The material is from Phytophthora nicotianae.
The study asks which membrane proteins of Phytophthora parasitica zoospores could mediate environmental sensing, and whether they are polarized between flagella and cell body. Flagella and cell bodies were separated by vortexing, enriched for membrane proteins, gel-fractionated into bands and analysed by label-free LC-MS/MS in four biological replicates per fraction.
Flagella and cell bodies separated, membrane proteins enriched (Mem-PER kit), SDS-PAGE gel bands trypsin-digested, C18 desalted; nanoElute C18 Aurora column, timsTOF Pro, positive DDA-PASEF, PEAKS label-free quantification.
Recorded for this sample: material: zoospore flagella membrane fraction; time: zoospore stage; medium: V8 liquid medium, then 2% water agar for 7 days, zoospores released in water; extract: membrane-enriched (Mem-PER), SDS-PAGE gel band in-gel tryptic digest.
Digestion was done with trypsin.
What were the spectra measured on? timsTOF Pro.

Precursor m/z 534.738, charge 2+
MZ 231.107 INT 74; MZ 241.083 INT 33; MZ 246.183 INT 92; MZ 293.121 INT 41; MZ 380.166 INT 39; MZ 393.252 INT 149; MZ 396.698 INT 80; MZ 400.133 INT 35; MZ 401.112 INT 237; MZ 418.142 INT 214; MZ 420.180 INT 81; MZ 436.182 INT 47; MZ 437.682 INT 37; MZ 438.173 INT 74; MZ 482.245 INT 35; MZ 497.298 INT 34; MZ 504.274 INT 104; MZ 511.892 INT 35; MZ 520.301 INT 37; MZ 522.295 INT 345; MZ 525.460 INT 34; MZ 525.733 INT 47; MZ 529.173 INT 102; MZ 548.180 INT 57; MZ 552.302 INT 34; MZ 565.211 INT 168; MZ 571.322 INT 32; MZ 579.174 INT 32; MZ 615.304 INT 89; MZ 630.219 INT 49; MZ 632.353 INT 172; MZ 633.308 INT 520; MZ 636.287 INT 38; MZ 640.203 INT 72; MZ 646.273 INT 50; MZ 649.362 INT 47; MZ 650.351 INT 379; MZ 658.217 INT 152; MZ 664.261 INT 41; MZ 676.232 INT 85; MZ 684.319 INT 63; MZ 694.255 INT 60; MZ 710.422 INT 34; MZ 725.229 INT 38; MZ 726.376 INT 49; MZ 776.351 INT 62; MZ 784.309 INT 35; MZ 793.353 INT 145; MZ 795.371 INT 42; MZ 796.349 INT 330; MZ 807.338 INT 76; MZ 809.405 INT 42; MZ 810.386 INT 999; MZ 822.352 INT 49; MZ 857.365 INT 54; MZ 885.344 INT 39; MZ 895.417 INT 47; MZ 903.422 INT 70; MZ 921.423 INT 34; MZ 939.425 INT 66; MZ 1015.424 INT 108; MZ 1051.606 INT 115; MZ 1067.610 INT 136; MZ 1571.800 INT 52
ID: EEC[Carbamidomethyl]QQ[Deamidated]FVK - firm
Chemical formula: C45H69N11O17S
Matched intensity: 48%
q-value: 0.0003
Precursor neutral mass: 1067.461 Da
Annotation: {"810.39": "y6+", "650.35": "y5+", "522.30": "y4+", "401.11": "b3-H2O+", "418.14": "int. EC[Carbamidomethyl]Q", "565.21": "int. C[Carbamidomethyl]QQ[Deamidated]F", "658.22": "b5-H2O+", "393.25": "y3+", "793.35": "y6-NH3+", "529.17": "b4-H2O+", "246.18": "y2+", "676.23": "b5+", "939.43": "y7+", "525.73": "p-H2O++", "400.13": "int. EC[Carbamidomethyl]Q-H2O", "921.42": "y7-H2O+", "241.08": "b2-H2O+"}